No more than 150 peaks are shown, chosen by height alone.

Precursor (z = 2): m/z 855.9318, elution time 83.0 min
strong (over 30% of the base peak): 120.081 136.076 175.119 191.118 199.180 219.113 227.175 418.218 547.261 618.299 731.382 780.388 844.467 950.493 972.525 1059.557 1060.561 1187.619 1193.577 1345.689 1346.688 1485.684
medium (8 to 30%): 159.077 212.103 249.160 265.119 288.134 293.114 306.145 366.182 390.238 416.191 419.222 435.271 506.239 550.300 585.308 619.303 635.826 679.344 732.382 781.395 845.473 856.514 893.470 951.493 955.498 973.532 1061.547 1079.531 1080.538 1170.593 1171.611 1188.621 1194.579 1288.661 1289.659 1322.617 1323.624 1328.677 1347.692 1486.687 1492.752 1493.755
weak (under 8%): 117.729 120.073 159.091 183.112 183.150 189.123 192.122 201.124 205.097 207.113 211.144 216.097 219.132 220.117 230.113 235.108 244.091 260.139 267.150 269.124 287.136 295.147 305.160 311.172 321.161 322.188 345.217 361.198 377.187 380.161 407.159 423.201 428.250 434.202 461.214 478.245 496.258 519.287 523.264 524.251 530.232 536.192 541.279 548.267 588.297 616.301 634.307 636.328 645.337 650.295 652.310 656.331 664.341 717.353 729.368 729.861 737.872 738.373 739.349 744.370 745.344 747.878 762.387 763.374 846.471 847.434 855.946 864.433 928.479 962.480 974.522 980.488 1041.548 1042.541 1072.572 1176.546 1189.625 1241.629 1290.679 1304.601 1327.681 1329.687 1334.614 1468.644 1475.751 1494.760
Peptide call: AFFGTQSQLLAEGWR (high)
Elemental formula: C79H115N21O22; Calculated mass: 1709.8526 Da; Intensity explained: 62%; Bonds covered: 13 of 14; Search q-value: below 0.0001; From protein: Translocation and assembly module TamB C-terminal domain-containing protein (Pden_2678, A1B5H1); Location: 298-312; Precursor neutral mass: 1709.849 Da; Order taken from the database: A1-F2
Annotation:
120.081 Imm-F
159.077 int GT
159.091 Imm-W
175.119 y1
191.118 a2
192.122 a2 13C
205.097 int FG
212.103 int TQ-H2O
216.097 int QS
219.113 b2
220.117 b2 13C
230.113 int TQ
269.124 int GTQ-H2O
287.136 int GTQ
288.134 int FGT-H2O
306.145 int FGT
361.198 y2
366.182 b3
418.218 y3
419.222 y3 13C
423.201 b4
434.202 int FGTQ
496.258 a5
506.239 b5-H2O
524.251 b5
530.232 y4-NH3
547.261 y4
548.267 y4 13C
585.308 y10-H2O++
618.299 y5
619.303 y5 13C
635.826 y11-H2O++
636.328 y11-H2O++ 13C
652.310 b6
664.341 y12-H2O++
731.382 y6
732.382 y6 13C
737.872 y13-H2O++
738.373 y13-NH3++
739.349 b7
844.467 y7
845.473 y7 13C
846.471 y7 13C2
955.498 y8-NH3
962.480 b9-H2O
972.525 y8
973.532 y8 13C
980.488 b9
1041.548 y9-H2O
1042.541 y9-NH3
1059.557 y9
1060.561 y9 13C
1170.593 y10-NH3
1187.619 y10
1188.621 y10 13C
1189.625 y10 13C2
1288.661 y11
1289.659 y11 13C
1327.681 y12-H2O
1328.677 y12-H2O 13C
1329.687 y12-H2O 13C2
1345.689 y12
1346.688 y12 13C
1347.692 y12 13C2
1492.752 y13
1493.755 y13 13C
1494.760 y13 13C2
Probable second peptide in the scan: LLYENEGLTEDLFR, 2+, precursor 856.43. Ions: b2 227.175, y2 322.188, b3 390.238, y3 435.271, y4 550.300, y5 679.344, y6 780.388, y7 893.470, y8 950.493, y9 1079.531, y10 1193.577, y11 1322.617, y12 1485.684

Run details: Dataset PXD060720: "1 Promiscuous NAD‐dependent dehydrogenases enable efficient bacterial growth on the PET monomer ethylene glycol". The sample was taken from Paracoccus denitrificans SD1. Conditions of this sample: material: cells. The digestion used trypsin. The measurements used Orbitrap Exploris 480 as the mass spectrometer and HCD for fragmentation.